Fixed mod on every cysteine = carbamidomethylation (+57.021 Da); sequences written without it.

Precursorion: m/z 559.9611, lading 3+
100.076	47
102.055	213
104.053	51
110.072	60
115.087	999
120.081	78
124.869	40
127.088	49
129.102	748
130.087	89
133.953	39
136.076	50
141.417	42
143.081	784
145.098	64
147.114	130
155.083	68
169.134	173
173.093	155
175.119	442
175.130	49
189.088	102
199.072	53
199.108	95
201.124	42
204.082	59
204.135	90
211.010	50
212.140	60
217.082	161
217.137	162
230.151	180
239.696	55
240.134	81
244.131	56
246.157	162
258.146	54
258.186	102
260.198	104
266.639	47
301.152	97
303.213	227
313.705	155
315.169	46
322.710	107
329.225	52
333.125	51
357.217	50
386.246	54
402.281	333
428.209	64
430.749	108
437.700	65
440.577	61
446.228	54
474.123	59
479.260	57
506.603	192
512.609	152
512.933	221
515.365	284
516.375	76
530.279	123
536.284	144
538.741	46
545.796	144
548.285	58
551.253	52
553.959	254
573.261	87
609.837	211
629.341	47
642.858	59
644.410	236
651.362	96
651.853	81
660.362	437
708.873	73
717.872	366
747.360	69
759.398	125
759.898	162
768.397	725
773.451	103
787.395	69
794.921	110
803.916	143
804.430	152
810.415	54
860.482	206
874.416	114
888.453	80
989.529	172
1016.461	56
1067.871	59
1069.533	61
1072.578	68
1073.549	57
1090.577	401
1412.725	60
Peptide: AATDTKTESEEIVKR (prob. 99%)
PTMs: none
Formula: C69H120N20O28
Backbone bonds with an ion: 14 of 14
Peak assignments: y1 (175.119) | y2 (303.213) | y3 (402.281) | y4 (515.365) | y4^2 (258.186) | y5 (644.410) | y5^2 (322.710) | y6 (773.451) | y7 (860.482) | y7^2 (430.749) | y8 (989.529) | y9 (1090.577) | y9^2 (545.796) | y10^2 (609.837) | y11^2 (660.362) | y12^2 (717.872) | y13^2 (768.397) | y14^2 (803.916) | y14^3 (536.284) | b2 (143.081) | b3 (244.131) | y5-18^2 (313.705) | y9-17 (1073.549) | y11-18^2 (651.362) | y11-17^2 (651.853) | y12-18^2 (708.873) | y13-18^2 (759.398) | y14-18^2 (794.921) | b10-18 (1016.461) | a2 (115.087) | parent-18^3 (553.959) | internal AT-28 (145.098) | internal AT-18 (155.083) | internal AT (173.093) | internal TD-28 (189.088) | internal TD-18 (199.072) | internal TK-18 (212.140) | internal TD (217.082) | internal TK (230.151) | internal TDTK (446.228) | Imm-E (102.055) | y13-18^2 isotope (759.898)

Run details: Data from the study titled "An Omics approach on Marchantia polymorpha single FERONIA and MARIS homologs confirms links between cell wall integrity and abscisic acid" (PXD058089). The sample analysed here came from Marchantia polymorpha. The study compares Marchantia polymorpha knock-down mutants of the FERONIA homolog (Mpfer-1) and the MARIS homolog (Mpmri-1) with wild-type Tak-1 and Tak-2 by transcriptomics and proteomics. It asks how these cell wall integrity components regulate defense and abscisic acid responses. Recorded for this sample: run type: fraction series; material: thallus with rhizoids; pooled conditions: Tak-1, Tak-2, Mpfer-1, Mpmri-1; extract: strong cation exchange fractionation; fraction: SCX fraction 7. The peptides result from digestion with trypsin. The instrument was Q Exactive Plus, and the fragmentation method was HCD.